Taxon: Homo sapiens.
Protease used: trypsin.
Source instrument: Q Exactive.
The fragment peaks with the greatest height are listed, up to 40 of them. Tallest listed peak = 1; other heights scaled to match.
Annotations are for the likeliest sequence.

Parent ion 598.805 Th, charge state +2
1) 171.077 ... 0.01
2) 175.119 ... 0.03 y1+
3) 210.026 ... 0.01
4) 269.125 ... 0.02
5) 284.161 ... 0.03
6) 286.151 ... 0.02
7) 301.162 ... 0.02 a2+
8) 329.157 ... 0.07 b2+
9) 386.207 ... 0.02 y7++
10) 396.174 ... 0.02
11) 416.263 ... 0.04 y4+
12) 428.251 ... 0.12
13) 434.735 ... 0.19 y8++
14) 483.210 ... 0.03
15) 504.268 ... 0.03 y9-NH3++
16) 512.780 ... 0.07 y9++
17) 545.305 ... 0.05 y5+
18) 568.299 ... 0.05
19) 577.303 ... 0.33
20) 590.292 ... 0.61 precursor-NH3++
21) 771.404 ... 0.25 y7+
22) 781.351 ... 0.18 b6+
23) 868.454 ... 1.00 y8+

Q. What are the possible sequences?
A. (carb)-ERPPEEVAAR (confidence 0.90)

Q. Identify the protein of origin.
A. MICOS complex subunit MIC60 (IMMT, Q16891), residues 196 to 205.